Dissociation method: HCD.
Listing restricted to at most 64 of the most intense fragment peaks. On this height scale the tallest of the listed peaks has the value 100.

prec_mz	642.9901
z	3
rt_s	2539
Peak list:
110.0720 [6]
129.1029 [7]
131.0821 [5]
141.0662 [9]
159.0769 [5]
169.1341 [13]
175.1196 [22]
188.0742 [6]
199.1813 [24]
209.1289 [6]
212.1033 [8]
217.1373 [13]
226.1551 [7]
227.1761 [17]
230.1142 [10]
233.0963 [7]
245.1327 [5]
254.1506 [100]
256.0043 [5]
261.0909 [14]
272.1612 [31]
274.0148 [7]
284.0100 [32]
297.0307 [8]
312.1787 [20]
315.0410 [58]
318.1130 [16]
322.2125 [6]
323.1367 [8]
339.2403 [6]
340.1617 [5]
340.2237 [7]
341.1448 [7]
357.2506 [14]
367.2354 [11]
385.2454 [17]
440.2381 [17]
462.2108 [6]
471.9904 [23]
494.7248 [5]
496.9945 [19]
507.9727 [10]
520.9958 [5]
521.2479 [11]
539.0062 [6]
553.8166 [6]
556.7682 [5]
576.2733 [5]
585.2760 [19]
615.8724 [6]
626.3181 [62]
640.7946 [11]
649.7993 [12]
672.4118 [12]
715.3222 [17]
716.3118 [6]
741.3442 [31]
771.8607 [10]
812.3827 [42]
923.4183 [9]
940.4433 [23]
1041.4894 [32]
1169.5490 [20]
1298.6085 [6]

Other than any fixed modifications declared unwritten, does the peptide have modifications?
The answer is no.

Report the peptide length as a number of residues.
Length: 17 residues.

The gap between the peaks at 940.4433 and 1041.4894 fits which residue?
Spacing 101.0461 -> threonine (T), residue mass 101.0477.

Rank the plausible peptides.
GTLLIMEGATQADWQHR (0.99)

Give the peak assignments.
m/z 110.0720: imm. H
m/z 131.0821: a2
m/z 141.0662: b2-H2O
m/z 159.0769: b2
m/z 175.1196: y1
m/z 199.1813: int(LL-CO)
m/z 212.1033: int(TQ-H2O)
m/z 217.1373: int(IM-CO)
m/z 227.1761: int(LL)
m/z 230.1142: int(TQ)
m/z 233.0963: int(ME-CO)
m/z 245.1327: int(IM)
m/z 254.1506: b3-H2O
m/z 261.0909: int(ME)
m/z 272.1612: b3
m/z 312.1787: y2
m/z 318.1130: int(MEG)
m/z 357.2506: a4
m/z 367.2354: b4-H2O
m/z 385.2454: b4
m/z 440.2381: y3
m/z 462.2108: y7-NH3^2
m/z 521.2479: y8^2
m/z 556.7682: y9^2
m/z 576.2733: y10-H2O^2
m/z 585.2760: y10^2
m/z 626.3181: y4
m/z 640.7946: y11-H2O^2
m/z 649.7993: y11^2
m/z 715.3222: y12^2
m/z 741.3442: y5
m/z 771.8607: y13^2
m/z 812.3827: y6
m/z 923.4183: y7-NH3
m/z 940.4433: y7
m/z 1041.4894: y8
m/z 1169.5490: y10

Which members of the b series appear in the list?
b2, b3 and b4.

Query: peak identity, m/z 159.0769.
m/z 159.0769: b2, the first 2 residues (GT), charge 1+.

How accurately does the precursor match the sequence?
The calculated m/z is 642.9879, so the error is +3.5 ppm.